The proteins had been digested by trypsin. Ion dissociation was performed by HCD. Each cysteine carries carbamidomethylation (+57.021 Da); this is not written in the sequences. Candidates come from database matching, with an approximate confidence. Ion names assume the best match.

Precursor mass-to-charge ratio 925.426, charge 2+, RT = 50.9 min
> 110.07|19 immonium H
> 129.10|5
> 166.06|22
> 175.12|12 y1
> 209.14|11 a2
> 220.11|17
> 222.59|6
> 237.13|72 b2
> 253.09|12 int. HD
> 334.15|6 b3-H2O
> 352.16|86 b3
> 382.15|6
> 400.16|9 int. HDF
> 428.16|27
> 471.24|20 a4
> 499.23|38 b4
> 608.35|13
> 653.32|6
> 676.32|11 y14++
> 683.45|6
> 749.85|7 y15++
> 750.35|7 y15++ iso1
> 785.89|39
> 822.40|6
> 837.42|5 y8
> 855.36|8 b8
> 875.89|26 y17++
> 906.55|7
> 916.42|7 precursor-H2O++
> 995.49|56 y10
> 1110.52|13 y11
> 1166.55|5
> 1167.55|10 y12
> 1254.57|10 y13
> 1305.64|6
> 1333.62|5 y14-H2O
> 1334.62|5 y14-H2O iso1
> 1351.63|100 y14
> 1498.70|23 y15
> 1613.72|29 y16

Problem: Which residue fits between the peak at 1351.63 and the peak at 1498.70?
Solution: The separation is 147.07, consistent with phenylalanine (F) at residue mass 147.07.

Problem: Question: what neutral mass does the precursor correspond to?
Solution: The calculation (m/z − 1.00728) × 2 returns 1848.837 Da.

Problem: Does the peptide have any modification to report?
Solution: Yes, it is modified: deamidation on N8.

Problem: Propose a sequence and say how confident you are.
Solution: {"VHDFPSGN[Deamidated]GTGGSFSLNR": "99%"}

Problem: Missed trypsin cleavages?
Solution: No.

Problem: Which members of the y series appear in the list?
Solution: y1, y8, y10, y11, y12, y13, y14, y15, y16 and y17.